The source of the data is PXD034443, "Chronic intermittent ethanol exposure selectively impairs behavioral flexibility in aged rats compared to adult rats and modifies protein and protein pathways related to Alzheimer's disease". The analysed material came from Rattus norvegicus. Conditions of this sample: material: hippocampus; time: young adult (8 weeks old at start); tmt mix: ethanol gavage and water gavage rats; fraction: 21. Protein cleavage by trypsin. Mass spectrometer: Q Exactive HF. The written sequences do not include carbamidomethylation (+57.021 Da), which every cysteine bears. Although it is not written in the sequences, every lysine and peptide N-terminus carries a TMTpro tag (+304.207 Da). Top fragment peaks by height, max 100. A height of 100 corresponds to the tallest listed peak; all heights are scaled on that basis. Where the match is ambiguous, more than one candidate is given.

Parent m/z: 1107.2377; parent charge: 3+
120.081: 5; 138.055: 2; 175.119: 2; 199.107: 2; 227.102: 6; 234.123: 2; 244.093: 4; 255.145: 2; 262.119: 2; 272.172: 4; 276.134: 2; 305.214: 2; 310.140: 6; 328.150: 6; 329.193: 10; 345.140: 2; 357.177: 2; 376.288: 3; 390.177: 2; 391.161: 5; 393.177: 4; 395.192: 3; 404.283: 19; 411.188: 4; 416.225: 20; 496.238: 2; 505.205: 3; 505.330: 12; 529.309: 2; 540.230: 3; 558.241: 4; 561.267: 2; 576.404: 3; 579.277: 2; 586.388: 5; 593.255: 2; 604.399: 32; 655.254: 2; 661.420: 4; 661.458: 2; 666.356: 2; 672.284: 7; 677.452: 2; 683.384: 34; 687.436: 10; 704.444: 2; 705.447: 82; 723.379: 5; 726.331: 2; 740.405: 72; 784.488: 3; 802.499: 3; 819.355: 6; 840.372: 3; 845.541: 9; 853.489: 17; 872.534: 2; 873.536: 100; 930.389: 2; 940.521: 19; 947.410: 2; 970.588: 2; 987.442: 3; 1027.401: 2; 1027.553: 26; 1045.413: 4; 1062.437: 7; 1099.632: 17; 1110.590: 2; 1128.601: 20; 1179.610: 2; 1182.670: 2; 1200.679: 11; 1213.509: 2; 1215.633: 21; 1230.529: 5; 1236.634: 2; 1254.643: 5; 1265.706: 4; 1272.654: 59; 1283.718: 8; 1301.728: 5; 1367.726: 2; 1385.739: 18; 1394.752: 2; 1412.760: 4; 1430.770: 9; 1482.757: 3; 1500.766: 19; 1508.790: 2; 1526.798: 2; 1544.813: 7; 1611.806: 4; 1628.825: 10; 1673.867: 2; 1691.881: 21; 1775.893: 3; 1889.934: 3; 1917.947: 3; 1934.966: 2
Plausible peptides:
#1 VTVTPAPETTENFQDLGSTSSLGPGISGPR 99%
PTMs: only the fixed ones
Elemental formula: C137[13C]7H232N36[15N]2O51
Theoretical neutral mass: 3318.6904 Da
Bonds covered: 28 of 29
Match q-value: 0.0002
Protein's organism: Rattus norvegicus
Measured neutral mass: 3318.691 Da
Order not shown by the fragments: P24-G25
Interpreted peaks:
| m/z | ion |
|---|---|
| 175.119 | y1 |
| 272.172 | y2 |
| 329.193 | y3 |
| 416.225 | y4 |
| 529.309 | y5 |
| 683.384 | y7 |
| 740.405 | y8 |
| 853.489 | y9 |
| 940.521 | y10 |
| 1027.553 | y11 |
| 1128.601 | y12 |
| 1215.633 | y13 |
| 1272.654 | y14 |
| 1385.739 | y15 |
| 1500.766 | y16 |
| 1628.825 | y17 |
| 1775.893 | y18 |
| 1889.934 | y19 |
| 404.283 | b1 |
| 505.330 | b2 |
| 604.399 | b3 |
| 705.447 | b4 |
| 802.499 | b5 |
| 873.536 | b6 |
| 970.588 | b7 |
| 1099.632 | b8 |
| 1200.679 | b9 |
| 1301.728 | b10 |
| 1430.770 | b11 |
| 1544.813 | b12 |
| 1691.881 | b13 |
| 1934.966 | b15 |
| 255.145 | y2-NH3 |
| 666.356 | y7-NH3 |
| 723.379 | y8-NH3 |
| 1110.590 | y12-H2O |
| 1254.643 | y14-H2O |
| 1367.726 | y15-H2O |
| 1482.757 | y16-H2O |
| 1611.806 | y17-NH3 |
| 586.388 | b3-H2O |
| 687.436 | b4-H2O |
| 784.488 | b5-H2O |
| 1182.670 | b9-H2O |
| 1283.718 | b10-H2O |
| 1412.760 | b11-H2O |
| 1526.798 | b12-H2O |
| 1673.867 | b13-H2O |
| 1917.947 | b15-NH3 |
| 376.288 | a1 |
| 576.404 | a3 |
| 677.452 | a4 |
| 845.541 | a6 |
| 199.107 | internal-TP |
| 227.102 | internal-PE |
| 234.123 | internal-NF-CO |
| 244.093 | internal-EN |
| 262.119 | internal-NF |
| 276.134 | internal-FQ |
| 310.140 | internal-PET-H2O |
| 328.150 | internal-PET |
| 345.140 | internal-TEN |
| 357.177 | internal-QDL |
| 390.177 | internal-NFQ |
| 391.161 | internal-ENF |
| 395.192 | internal-PAPE |
| 496.238 | internal-PAPET |
| 505.205 | internal-NFQD |
| 558.241 | internal-PETTE |
| 672.284 | internal-PETTEN |
| 120.081 | imm F |
| 305.214 | tag ion |